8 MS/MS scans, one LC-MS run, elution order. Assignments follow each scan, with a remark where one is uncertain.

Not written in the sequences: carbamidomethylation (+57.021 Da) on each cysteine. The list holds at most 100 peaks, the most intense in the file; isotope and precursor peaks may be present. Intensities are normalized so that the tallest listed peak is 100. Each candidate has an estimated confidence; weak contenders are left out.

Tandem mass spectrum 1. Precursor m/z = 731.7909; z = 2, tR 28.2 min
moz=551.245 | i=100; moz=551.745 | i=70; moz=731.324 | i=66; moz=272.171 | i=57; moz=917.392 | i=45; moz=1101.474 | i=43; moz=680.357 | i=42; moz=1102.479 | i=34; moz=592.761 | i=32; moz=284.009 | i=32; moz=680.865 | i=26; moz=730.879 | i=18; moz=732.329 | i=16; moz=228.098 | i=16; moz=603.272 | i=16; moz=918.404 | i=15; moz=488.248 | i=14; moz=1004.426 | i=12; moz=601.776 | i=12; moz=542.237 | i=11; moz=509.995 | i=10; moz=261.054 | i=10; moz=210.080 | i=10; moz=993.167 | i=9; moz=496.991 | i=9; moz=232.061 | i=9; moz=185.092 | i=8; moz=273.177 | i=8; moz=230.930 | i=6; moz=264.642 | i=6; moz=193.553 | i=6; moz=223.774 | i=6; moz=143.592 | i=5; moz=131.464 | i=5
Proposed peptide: (carb)-GCTPSGEGADSEPR
Confidence: 90%
Other contenders: n/a
Precursor error: -8.1 ppm
Annotation: 551.245 y11^2+, 551.745 y11^2+ 13C, 272.171 y2, 917.392 y9, 1101.474 y11, 1102.479 y11 13C, 592.761 y12-H2O^2+, 603.272 y5, 918.404 y9 13C, 488.248 y4, 1004.426 y10, 601.776 y12^2+, 542.237 y11-H2O^2+, 185.092 internal PS, 273.177 y2 13C

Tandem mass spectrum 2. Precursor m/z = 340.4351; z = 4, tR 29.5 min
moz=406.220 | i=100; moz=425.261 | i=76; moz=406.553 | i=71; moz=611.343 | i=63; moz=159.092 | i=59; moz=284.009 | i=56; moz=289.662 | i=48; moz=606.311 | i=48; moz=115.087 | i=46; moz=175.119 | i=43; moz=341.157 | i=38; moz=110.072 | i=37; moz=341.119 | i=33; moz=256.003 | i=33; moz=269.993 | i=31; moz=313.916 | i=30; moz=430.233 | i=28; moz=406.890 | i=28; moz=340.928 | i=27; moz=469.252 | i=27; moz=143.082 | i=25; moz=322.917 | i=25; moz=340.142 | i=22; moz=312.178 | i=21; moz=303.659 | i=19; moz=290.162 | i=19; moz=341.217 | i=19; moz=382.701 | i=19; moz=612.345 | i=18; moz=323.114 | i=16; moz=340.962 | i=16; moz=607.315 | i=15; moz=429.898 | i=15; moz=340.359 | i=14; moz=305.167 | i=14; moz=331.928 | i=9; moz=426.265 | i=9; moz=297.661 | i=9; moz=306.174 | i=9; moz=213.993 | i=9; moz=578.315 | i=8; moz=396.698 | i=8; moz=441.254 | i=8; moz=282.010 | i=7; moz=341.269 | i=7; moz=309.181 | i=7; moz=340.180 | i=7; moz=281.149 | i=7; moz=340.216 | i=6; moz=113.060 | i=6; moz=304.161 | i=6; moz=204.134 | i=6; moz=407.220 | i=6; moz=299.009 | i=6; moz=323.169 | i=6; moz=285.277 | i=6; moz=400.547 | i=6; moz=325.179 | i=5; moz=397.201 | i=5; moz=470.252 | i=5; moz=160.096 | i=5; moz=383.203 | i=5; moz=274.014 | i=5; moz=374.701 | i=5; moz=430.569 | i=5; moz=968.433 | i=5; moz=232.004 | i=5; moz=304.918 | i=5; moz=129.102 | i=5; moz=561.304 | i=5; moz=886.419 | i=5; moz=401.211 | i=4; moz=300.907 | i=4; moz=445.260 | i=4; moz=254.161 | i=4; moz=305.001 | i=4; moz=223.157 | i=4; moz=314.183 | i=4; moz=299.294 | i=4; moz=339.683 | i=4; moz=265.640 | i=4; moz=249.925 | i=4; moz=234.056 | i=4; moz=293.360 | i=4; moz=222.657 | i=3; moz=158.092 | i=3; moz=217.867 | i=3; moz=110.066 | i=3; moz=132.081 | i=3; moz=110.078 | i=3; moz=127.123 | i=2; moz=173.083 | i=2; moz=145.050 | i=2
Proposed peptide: AAPRSQHWLHR
Confidence: 99%
Other contenders: n/a
Precursor error: -0.2 ppm
Annotation: 406.220 y9^3+, 425.261 y3, 406.553 y9^3+ 13C, 611.343 y4, 159.092 W immonium, 606.311 internal PRSQH, 115.087 a2, 175.119 y1, 110.072 H immonium, 406.890 y9^3+ 13C2, 469.252 internal PRSQ, 143.082 b2, 312.178 y2, 612.345 y4 13C, 607.315 internal PRSQH 13C, 429.898 y10^3+, 426.265 y3 13C, 297.661 y4-NH3^2+, 470.252 internal PRSQ 13C, 160.096 W immonium 13C, 374.701 b7^2+, 304.918 y9^4+, 254.161 internal PR, 158.092 y1-NH3

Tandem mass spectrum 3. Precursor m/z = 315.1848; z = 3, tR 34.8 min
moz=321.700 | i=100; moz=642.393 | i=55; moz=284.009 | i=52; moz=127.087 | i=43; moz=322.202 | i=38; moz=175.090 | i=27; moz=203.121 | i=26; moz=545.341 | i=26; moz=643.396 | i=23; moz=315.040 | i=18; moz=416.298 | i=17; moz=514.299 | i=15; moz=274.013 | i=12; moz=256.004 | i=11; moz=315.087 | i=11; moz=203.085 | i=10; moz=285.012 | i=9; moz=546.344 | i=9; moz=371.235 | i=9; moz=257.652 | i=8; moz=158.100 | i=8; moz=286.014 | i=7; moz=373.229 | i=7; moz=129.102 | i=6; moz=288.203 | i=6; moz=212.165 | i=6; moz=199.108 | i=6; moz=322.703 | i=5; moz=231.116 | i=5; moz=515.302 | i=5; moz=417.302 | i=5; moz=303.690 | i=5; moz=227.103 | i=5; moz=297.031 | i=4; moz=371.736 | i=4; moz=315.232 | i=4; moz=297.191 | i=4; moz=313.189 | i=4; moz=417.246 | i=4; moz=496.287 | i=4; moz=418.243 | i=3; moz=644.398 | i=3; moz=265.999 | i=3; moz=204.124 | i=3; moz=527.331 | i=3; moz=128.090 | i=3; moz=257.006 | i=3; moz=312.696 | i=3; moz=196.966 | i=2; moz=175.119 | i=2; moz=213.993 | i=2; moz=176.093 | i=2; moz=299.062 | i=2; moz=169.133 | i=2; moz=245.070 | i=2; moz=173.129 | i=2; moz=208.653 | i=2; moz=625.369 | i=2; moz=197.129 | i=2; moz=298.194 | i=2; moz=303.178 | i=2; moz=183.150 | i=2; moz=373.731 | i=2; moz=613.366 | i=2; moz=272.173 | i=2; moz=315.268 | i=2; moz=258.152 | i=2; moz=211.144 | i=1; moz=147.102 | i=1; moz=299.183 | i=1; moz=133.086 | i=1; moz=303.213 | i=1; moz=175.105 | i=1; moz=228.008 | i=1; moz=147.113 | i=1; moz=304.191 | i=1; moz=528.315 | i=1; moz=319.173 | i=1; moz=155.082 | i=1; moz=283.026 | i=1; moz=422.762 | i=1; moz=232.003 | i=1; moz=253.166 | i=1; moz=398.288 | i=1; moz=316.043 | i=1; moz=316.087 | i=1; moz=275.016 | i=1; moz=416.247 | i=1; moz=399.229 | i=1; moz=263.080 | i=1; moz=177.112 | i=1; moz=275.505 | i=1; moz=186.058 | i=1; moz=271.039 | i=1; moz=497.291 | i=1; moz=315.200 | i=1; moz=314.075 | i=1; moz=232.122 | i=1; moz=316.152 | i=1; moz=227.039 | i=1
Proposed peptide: AMVPELRK
Confidence: 99%
Other contenders: n/a
Precursor error: +0.5 ppm
Annotation: 321.700 y5^2+, 642.393 y5, 322.202 y5^2+ 13C, 175.090 a2, 203.121 internal MV-CO, 545.341 y4, 643.396 y5 13C, 416.298 y3, 203.085 b2, 546.344 y4 13C, 371.235 y6^2+, 129.102 y1-H2O, 199.108 internal PE-CO, 322.703 y5^2+ 13C2, 231.116 internal MV, 417.302 y3 13C, 227.103 internal PE, 371.736 y6^2+ 13C, 313.189 y5-NH3^2+, 496.287 internal PELR, 644.398 y5 13C2, 204.124 internal MV-CO 13C, 527.331 y4-H2O, 312.696 y5-H2O^2+, 176.093 a2 13C, 169.133 internal VP-CO, 208.653 y3^2+, 625.369 y5-NH3, 197.129 internal VP, 303.213 y2, 147.113 y1, 528.315 y4-NH3, 398.288 y3-H2O, 497.291 internal PELR 13C, 232.122 internal MV 13C

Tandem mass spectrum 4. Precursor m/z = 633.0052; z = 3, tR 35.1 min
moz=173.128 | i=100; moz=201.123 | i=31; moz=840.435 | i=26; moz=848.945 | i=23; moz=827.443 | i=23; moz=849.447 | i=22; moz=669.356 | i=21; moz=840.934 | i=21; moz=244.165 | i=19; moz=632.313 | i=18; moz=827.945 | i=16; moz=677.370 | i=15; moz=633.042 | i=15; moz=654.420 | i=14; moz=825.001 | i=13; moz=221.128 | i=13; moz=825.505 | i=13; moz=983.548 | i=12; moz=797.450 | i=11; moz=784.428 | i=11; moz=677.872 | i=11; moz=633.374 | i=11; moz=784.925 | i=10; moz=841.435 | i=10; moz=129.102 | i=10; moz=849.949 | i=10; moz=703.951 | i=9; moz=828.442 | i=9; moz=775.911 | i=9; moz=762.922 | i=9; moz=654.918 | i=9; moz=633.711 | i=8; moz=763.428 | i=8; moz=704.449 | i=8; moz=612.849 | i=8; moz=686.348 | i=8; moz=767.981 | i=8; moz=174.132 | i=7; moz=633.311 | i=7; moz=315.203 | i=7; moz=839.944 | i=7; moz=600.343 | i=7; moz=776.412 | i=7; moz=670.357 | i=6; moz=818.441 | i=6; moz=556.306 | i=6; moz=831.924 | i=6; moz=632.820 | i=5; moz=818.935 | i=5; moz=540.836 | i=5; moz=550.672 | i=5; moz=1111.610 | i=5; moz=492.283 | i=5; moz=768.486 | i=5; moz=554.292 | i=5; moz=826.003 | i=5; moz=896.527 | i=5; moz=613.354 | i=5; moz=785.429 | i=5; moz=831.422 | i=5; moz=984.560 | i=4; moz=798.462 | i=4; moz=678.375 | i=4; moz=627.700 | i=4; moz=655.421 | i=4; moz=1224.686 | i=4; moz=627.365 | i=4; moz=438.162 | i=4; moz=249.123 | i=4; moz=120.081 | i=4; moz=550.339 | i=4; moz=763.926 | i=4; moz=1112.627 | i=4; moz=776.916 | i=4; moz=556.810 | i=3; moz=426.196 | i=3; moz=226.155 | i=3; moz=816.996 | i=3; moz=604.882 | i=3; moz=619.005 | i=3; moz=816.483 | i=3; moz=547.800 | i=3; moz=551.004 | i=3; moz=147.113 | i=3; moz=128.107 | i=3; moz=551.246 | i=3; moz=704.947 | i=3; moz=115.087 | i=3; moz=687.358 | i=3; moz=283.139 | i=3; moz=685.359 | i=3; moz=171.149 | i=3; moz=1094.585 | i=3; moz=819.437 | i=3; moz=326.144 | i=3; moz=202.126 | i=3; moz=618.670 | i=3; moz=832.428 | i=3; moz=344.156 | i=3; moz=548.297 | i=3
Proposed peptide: TVEGR(cit)ELQSVKPQEAPK
Confidence: 99%
Other contenders: n/a
Precursor error: -0.8 ppm
Annotation: 173.128 a2, 201.123 b2, 840.435 y15-NH3^2+, 848.945 y15^2+, 849.447 y15^2+ 13C, 669.356 y6, 840.934 y15-NH3^2+ 13C, 244.165 y2, 677.370 y12^2+, 983.548 y9, 797.450 y7, 784.428 y14^2+, 677.872 y12^2+ 13C, 784.925 y14^2+ 13C, 841.435 y15-NH3^2+ 13C2, 129.102 y1-H2O, 849.949 y15^2+ 13C2, 775.911 y14-NH3^2+, 612.849 y11^2+, 174.132 a2 13C, 315.203 y3, 839.944 y15-H2O^2+, 776.412 y14-NH3^2+ 13C, 670.357 y6 13C, 556.306 y10^2+, 1111.610 y10, 492.283 y9^2+, 554.292 y5-H2O, 896.527 y8, 613.354 y11^2+ 13C, 785.429 y14^2+ 13C2, 678.375 y12^2+ 13C2, 1224.686 y11, 776.916 y14-NH3^2+ 13C2, 556.810 y10^2+ 13C, 426.196 internal PQEA, 226.155 y2-H2O, 547.800 y10-NH3^2+, 147.113 y1, 1094.585 y10-NH3, 326.144 internal EGR(cit)-H2O, 202.126 b2 13C, 344.156 internal EGR(cit), 548.297 y10-NH3^2+ 13C

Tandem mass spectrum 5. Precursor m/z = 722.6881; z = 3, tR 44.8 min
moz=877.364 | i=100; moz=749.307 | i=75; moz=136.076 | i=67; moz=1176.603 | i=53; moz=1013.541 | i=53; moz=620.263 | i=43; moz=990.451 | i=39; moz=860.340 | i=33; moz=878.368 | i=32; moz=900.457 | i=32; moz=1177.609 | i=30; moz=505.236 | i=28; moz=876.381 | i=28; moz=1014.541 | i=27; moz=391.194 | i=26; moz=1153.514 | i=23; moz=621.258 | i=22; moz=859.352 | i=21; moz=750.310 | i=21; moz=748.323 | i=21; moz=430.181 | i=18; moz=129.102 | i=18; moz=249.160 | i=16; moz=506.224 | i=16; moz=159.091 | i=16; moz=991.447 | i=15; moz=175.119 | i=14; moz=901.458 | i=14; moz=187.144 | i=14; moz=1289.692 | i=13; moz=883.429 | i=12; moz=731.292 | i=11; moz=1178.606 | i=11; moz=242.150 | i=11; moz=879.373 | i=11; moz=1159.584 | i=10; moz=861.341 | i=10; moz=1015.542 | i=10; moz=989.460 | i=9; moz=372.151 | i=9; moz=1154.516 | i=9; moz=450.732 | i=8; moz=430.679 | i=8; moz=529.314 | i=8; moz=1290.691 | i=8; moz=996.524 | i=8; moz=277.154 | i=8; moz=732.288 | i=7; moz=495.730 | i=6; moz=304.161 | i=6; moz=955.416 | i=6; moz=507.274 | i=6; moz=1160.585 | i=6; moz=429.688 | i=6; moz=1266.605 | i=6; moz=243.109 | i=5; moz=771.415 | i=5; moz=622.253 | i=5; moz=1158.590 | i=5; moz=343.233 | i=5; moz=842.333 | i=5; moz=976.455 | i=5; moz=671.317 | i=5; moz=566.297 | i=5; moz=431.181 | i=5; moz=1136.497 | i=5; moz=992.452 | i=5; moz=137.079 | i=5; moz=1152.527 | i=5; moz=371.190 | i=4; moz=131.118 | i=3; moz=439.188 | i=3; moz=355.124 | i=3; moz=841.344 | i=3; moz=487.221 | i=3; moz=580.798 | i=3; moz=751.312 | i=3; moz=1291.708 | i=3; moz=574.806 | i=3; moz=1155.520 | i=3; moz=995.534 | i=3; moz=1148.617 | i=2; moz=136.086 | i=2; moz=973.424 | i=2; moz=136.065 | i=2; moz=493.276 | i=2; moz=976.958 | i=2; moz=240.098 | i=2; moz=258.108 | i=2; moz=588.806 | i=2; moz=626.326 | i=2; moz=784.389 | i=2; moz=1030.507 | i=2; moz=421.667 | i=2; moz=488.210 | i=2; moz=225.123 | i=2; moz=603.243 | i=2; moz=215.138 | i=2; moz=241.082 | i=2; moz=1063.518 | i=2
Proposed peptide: KTLWNQELYIQQ(deam)DNSER
Confidence: 90%
Other contenders: KTLWNQELYIQ(deam)QDNSER (5%)
Precursor error: +1.6 ppm
Annotation under the best match: 877.364 y7, 749.307 y6, 136.076 Y immonium, 1176.603 b9, 1013.541 b8, 620.263 y5, 990.451 y8, 860.340 y7-NH3, 878.368 y7 13C, 900.457 b7, 1177.609 b9 13C, 505.236 y4, 1014.541 b8 13C, 391.194 y3, 1153.514 y9, 859.352 y7-H2O, 750.310 y6 13C, 430.181 y7-H2O^2+, 249.160 internal LY-CO, 159.091 W immonium, 991.447 y8 13C, 175.119 y1, 901.458 b7 13C, 187.144 internal TL-CO, 1289.692 b10, 883.429 b7-NH3, 731.292 y6-H2O, 1178.606 b9 13C2, 242.150 internal IQ, 879.373 y7 13C2, 1159.584 b9-NH3, 861.341 y7-NH3 13C, 1015.542 b8 13C2, 372.151 internal NQE, 1154.516 y9 13C, 450.732 b7^2+, 430.679 y7-H2O^2+ 13C, 529.314 b4, 1290.691 b10 13C, 996.524 b8-NH3, 277.154 internal LY, 495.730 y8^2+, 304.161 y2, 507.274 b8^2+, 1160.585 b9-NH3 13C, 1266.605 y10, 243.109 internal NQ, 771.415 b6, 1158.590 b9-H2O, 343.233 b3, 431.181 y7-H2O^2+ 13C2, 992.452 y8 13C2, 137.079 Y immonium 13C, 371.190 internal QEL, 439.188 y7^2+, 487.221 y4-H2O, 751.312 y6 13C2, 1155.520 y9 13C2, 995.534 b8-H2O, 1148.617 a9, 973.424 y8-NH3, 240.098 internal QE-H2O, 258.108 internal QE, 588.806 b9^2+, 626.326 b5-NH3, 488.210 y4-NH3, 603.243 y5-NH3, 215.138 internal TL

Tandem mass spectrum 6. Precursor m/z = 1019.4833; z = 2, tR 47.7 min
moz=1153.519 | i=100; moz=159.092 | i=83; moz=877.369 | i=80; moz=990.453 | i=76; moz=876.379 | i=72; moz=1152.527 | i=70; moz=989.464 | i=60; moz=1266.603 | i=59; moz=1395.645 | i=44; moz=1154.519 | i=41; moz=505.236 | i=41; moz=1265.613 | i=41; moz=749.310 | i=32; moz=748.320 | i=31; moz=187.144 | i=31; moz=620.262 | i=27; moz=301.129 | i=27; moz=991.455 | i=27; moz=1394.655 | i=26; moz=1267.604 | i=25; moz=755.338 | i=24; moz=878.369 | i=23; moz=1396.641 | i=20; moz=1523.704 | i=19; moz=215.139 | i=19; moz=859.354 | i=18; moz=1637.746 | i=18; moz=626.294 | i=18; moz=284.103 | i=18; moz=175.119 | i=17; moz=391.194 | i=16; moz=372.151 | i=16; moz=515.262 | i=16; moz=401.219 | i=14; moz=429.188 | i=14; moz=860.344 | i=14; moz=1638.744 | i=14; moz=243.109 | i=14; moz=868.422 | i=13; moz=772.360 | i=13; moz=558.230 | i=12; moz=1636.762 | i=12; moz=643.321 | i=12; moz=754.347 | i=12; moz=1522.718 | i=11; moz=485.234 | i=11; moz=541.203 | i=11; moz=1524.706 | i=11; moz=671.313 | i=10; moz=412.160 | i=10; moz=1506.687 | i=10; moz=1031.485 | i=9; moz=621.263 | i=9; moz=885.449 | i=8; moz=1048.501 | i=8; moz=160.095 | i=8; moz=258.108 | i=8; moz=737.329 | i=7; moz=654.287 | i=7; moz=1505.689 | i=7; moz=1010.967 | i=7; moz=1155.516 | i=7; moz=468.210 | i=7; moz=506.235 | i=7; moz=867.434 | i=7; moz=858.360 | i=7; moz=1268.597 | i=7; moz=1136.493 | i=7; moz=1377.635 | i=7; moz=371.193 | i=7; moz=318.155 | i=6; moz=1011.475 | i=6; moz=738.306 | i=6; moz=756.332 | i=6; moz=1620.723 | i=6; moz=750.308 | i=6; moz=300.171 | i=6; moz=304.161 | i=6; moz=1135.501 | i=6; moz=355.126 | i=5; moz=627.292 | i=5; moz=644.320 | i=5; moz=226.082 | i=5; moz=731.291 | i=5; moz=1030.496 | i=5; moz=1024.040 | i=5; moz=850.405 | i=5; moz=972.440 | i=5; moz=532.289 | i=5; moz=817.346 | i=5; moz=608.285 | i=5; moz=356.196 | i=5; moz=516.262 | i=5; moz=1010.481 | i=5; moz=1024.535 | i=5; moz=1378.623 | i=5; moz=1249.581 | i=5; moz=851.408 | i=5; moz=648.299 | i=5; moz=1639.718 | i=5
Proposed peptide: TLWNQELYIQQ(deam)DNSER
Confidence: 55%
Other contenders: TLWNQELYIQ(deam)QDNSER (40%)
Annotation under the best match: 1153.519 y9, 159.092 W immonium, 877.369 y7, 990.453 y8, 1266.603 y10, 1395.645 y11, 1154.519 y9 13C, 505.236 y4, 749.310 y6, 187.144 a2, 620.262 y5, 301.129 internal WN, 991.455 y8 13C, 1267.604 y10 13C, 755.338 b6-NH3, 878.369 y7 13C, 1396.641 y11 13C, 1523.704 y12, 215.139 b2, 859.354 y7-H2O, 1637.746 y13, 626.294 b5-NH3, 175.119 y1, 391.194 y3, 372.151 internal NQE, 515.262 b4, 401.219 b3, 429.188 internal WNQ, 860.344 y7-NH3, 1638.744 y13 13C, 243.109 internal NQ, 868.422 b7-NH3, 772.360 b6, 558.230 internal WNQE, 643.321 b5, 754.347 b6-H2O, 485.234 internal NQEL, 1524.706 y12 13C, 1506.687 y12-NH3, 1031.485 b8-NH3, 621.263 y5 13C, 885.449 b7, 1048.501 b8, 160.095 W immonium 13C, 258.108 internal QE, 1505.689 y12-H2O, 1010.967 parent-NH3^2+, 1155.516 y9 13C2, 506.235 y4 13C, 867.434 b7-H2O, 1268.597 y10 13C2, 1136.493 y9-NH3, 1377.635 y11-H2O, 371.193 internal QEL, 1011.475 parent-NH3^2+ 13C, 1620.723 y13-NH3, 750.308 y6 13C, 300.171 internal LW, 304.161 y2, 1135.501 y9-H2O, 627.292 b5-NH3 13C, 644.320 b5 13C, 731.291 y6-H2O, 1030.496 b8-H2O, 972.440 y8-H2O, 516.262 b4 13C, 1010.481 parent-H2O^2+, 1249.581 y10-NH3

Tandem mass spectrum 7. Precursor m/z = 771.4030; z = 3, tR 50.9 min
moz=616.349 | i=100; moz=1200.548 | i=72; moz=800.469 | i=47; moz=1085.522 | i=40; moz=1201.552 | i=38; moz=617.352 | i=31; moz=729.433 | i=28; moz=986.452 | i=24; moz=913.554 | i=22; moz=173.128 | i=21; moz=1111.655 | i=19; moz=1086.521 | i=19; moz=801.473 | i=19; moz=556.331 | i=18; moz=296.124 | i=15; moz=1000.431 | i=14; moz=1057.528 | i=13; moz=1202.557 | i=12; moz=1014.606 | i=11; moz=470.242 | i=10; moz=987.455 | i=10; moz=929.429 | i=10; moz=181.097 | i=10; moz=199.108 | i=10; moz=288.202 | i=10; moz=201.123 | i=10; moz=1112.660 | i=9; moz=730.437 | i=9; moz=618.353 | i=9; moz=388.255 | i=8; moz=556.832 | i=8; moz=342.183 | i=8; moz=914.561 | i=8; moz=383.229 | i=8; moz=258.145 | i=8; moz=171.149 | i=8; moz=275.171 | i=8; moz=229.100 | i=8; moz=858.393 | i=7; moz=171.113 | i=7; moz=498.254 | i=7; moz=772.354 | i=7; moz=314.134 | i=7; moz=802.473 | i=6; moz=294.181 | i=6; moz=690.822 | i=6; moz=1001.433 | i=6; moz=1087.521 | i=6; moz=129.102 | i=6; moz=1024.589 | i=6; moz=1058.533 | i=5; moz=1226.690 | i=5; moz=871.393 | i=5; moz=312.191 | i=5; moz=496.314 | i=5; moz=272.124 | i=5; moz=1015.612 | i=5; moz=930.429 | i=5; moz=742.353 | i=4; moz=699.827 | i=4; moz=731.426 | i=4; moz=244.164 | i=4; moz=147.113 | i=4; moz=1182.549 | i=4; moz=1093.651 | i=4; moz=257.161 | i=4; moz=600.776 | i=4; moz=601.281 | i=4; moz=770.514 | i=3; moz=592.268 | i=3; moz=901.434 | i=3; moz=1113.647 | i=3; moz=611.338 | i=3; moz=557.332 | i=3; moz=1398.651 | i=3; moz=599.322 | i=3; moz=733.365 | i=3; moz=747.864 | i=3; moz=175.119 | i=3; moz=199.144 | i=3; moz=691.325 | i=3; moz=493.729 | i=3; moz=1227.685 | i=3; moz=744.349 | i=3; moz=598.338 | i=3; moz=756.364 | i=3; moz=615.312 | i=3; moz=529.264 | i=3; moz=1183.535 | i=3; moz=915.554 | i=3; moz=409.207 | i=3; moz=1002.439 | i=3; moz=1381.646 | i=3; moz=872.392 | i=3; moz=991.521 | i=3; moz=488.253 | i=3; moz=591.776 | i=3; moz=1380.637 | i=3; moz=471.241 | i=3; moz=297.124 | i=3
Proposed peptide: SLEERENAGVDPTLAIPMIQK selected as M+1
Confidence: 90%
Other contenders: n/a
Annotation: 616.349 y5, 1200.548 b11, 800.469 y7, 1085.522 b10, 1201.552 b11 13C, 617.352 y5 13C, 729.433 y6, 986.452 b9, 913.554 y8, 173.128 a2, 1111.655 y10, 1086.521 b10 13C, 801.473 y7 13C, 556.331 y10^2+, 296.124 internal DPT-H2O, 1057.528 a10, 1202.557 b11 13C2, 1014.606 y9, 470.242 internal PMIQ, 987.455 b9 13C, 929.429 b8, 181.097 internal PT-H2O, 199.108 internal PT, 201.123 b2, 1112.660 y10 13C, 730.437 y6 13C, 618.353 y5 13C2, 388.255 y3, 556.832 y10^2+ 13C, 342.183 internal IPM, 914.561 y8 13C, 383.229 internal PTLA, 258.145 y2-NH3, 275.171 y2, 229.100 internal PM, 858.393 b7, 171.113 internal PT-CO, 314.134 internal DPT, 802.473 y7 13C2, 294.181 internal PTL-H2O, 690.822 b13-H2O^2+, 1087.521 b10 13C2, 129.102 y1-H2O, 1058.533 a10 13C, 1226.690 y11, 312.191 internal PTL, 496.314 internal PTLAI, 272.124 internal GVD, 1015.612 y9 13C, 930.429 b8 13C, 699.827 b13^2+, 147.113 y1, 1182.549 b11-H2O, 1093.651 y10-H2O, 257.161 y2-H2O, 600.776 b11^2+, 601.281 b11^2+ 13C, 592.268 b11-NH3^2+, 901.434 a8, 557.332 y10^2+ 13C2, 1398.651 b13, 599.322 y5-NH3, 747.864 b14-NH3^2+, 691.325 b13-H2O^2+ 13C, 493.729 b9^2+, 1227.685 y11 13C, 744.349 b6, 756.364 b14^2+, 615.312 b5, 1381.646 b13-H2O 13C, 991.521 y18^2+, 591.776 b11-H2O^2+, 1380.637 b13-H2O

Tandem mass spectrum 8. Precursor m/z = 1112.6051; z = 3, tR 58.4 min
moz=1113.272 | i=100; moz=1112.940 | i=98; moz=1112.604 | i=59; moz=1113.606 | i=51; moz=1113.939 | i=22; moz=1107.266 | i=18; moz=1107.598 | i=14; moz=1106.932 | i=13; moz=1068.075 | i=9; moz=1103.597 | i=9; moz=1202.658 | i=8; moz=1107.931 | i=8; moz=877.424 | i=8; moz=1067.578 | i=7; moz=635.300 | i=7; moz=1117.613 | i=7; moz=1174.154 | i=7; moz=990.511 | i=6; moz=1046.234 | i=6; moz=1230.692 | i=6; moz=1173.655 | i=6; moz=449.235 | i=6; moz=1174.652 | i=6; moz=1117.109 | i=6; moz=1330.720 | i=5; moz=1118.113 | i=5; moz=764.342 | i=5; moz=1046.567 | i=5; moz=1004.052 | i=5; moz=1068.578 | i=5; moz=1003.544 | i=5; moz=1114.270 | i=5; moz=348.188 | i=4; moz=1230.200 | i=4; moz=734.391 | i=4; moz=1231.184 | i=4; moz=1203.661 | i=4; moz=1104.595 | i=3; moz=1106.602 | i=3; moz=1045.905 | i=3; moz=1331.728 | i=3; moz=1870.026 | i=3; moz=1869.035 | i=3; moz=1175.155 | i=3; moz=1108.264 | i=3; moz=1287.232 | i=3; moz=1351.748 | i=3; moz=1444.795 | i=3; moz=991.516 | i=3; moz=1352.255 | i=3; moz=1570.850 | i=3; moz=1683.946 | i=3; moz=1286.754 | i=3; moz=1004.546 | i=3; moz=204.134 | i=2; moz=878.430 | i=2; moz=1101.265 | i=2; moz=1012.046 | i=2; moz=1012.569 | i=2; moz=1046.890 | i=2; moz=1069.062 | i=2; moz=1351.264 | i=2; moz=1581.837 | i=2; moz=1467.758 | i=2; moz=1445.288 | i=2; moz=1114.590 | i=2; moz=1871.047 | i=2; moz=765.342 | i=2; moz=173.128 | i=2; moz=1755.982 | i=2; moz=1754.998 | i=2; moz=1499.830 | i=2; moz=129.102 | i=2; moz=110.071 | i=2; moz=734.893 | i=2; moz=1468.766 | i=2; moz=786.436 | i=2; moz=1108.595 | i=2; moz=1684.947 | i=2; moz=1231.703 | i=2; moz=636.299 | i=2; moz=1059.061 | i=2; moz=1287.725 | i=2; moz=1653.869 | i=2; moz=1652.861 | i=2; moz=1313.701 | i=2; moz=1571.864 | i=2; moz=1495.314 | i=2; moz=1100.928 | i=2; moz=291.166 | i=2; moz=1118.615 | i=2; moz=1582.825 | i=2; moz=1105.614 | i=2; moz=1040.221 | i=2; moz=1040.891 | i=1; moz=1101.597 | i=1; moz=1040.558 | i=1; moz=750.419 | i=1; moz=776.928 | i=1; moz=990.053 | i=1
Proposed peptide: SLPVFPFREELLAAIANHQVLIIEGETGSGK
Confidence: 99%
Other contenders: n/a
Precursor error: +0.3 ppm
Annotation: 1113.272 parent^3+ 13C2, 1112.940 parent^3+ 13C, 1112.604 parent^3+, 1113.606 parent^3+ 13C3, 1107.266 parent-NH3^3+ 13C, 1107.598 parent-NH3^3+ 13C2, 1106.932 parent-NH3^3+, 1068.075 b19^2+ 13C, 1103.597 y11, 1202.658 y12, 1107.931 parent-NH3^3+ 13C3, 877.424 y9, 1067.578 b19^2+, 635.300 y7, 1117.613 b20^2+ 13C, 1174.154 b21^2+ 13C, 990.511 y10, 1046.234 y29^3+ 13C, 1230.692 b22^2+ 13C, 1173.655 b21^2+, 449.235 y5, 1174.652 b21^2+ 13C2, 1117.109 b20^2+, 1330.720 y13, 1118.113 b20^2+ 13C2, 764.342 y8, 1046.567 y29^3+ 13C2, 1004.052 b18^2+ 13C, 1068.578 b19^2+ 13C2, 1003.544 b18^2+, 348.188 y4, 1230.200 b22^2+, 734.391 y14^2+, 1231.184 b22^2+ 13C2, 1203.661 y12 13C, 1104.595 y11 13C, 1106.602 parent-H2O^3+, 1045.905 y29^3+, 1331.728 y13 13C, 1870.026 b17 13C, 1869.035 b17, 1175.155 b21^2+ 13C3, 991.516 y10 13C, 1570.850 b14, 1683.946 b15, 1286.754 b23^2+, 1004.546 b18^2+ 13C2, 204.134 y2, 878.430 y9 13C, 1351.264 b24^2+, 1581.837 y15, 1467.758 y14, 765.342 y8 13C, 173.128 a2, 1754.998 b16, 1499.830 b13, 129.102 y1-H2O, 110.071 H immonium, 734.893 y14^2+ 13C, 1468.766 y14 13C, 1684.947 b15 13C, 636.299 y7 13C, 1059.061 b19-NH3^2+, 1653.869 y16 13C, 1652.861 y16, 1313.701 y13-NH3, 1571.864 b14 13C, 291.166 y3, 1118.615 b20^2+ 13C3, 750.419 b13^2+, 776.928 b14-H2O^2+

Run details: The sample was prepared from Homo sapiens. The protein sample was treated with trypsin for digestion. Dissociation method: HCD.